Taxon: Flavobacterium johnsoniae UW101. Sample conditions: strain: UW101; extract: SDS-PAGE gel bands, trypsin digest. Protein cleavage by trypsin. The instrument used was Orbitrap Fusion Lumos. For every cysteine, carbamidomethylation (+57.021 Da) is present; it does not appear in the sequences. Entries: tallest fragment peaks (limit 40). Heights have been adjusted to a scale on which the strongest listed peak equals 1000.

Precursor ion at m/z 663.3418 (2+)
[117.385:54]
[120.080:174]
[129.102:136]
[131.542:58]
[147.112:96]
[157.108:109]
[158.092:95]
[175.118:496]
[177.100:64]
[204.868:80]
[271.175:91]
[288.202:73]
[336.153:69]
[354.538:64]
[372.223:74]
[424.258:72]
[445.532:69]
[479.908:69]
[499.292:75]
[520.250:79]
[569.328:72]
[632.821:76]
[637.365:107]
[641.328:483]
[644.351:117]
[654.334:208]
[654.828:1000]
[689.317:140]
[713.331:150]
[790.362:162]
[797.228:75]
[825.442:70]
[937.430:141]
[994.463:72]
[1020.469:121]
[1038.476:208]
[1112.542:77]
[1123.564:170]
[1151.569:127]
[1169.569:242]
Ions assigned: 175.118 -> y1 | 288.202 -> y2 | 637.365 -> y5 | 1112.542 -> y10 | 1169.569 -> y11 | 689.317 -> b7 | 790.362 -> b8 | 937.430 -> b9 | 1038.476 -> b10 | 1151.569 -> b11 | 157.108 -> y1-H2O | 158.092 -> y1-NH3 | 271.175 -> y2-NH3 | 372.223 -> y3-NH3 | 336.153 -> b7-H2O 2+ | 1020.469 -> b10-H2O | 1123.564 -> a11 | 654.334 -> parent-H2O 2+ | 654.828 -> parent-NH3 2+ | 120.080 -> immonium F
Shortlist:
1. RGSGTTETFTIR [99%]
Precursor mass error: -3.4 ppm
Cleavages seen: 7 of 11
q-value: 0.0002
Source protein: Large ribosomal subunit protein bL19 (rplS, A5FHV5)
Observed mass: 1324.669 Da